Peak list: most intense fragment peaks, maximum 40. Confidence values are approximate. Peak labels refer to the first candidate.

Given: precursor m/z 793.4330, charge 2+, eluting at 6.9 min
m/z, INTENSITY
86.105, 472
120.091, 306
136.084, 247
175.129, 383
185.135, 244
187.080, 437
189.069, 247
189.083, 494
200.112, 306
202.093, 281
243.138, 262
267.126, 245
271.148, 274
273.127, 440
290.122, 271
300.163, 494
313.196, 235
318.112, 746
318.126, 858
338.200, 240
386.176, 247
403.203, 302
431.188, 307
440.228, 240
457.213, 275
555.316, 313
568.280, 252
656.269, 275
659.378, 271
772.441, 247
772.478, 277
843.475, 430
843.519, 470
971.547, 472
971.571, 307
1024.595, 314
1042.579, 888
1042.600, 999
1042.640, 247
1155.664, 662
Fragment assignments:
- y6, 659.38
- y7 +L, 772.48
- y8 +A, 843.52
- y9 +Q, 971.57
- y10 +A, 1042.60
- y11 +I, 1155.66
- b2 +MG, 189.07
- b3 +E, 318.11
- b4 +L, 431.19
- y5-NH3, 555.32
- y10-H2O, 1024.60
- a3, 290.12
- a4, 403.20
Putative IDs:
#1 MGELIAQALSNAVLR | 99%
Molecular formula: C68H120N20O21S | Calculated mass: 1584.8658 Da | Precursor error: -9.0 ppm | Protein: Polyprenyl synthetase family protein (F7218_00695, A0A7K1NYJ3) | Organism: Helicobacter pylori | Precursor neutral mass: 1584.851 Da | Stretches of unproven order: M1-G2, S10-R15

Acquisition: Recorded for this sample: organism: Helicobacter pylori. The digestion used trypsin.